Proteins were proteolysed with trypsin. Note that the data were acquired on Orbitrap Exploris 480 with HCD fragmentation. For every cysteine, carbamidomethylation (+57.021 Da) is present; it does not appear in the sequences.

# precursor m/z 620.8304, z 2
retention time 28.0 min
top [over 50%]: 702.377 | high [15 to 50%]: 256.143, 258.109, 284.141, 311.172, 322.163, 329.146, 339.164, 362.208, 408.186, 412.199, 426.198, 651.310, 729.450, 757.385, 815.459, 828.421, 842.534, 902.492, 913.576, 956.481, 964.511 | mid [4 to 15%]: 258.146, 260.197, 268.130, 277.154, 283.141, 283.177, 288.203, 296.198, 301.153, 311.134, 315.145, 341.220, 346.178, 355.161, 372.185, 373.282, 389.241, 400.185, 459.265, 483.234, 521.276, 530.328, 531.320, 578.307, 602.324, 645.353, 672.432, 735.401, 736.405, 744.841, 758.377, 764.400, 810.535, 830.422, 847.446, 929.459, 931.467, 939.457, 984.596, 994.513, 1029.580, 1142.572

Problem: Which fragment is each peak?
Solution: 288.203: y2, 530.328: y4, 645.353: y5, 702.377: y6, 815.459: y7, 902.492: y8, 268.130: b3, 339.164: b4, 426.198: b5, 408.186: b5-H2O, 521.276: b6-H2O, 311.172: a4, 258.146: int SLG

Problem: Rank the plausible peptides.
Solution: (pyro)-QVGASLGDELIR
Est. probability: 0.99
Competing matches: n/a
Further peaks fit a co-eluting peptide: ADAAALGGLILEK, charge 2, m/z 621.36; its peaks: 258.109: b3, 329.146: b4, 389.241: y3, 400.185: b5, 672.432: y6, 729.450: y7, 842.534: y8, 913.576: y9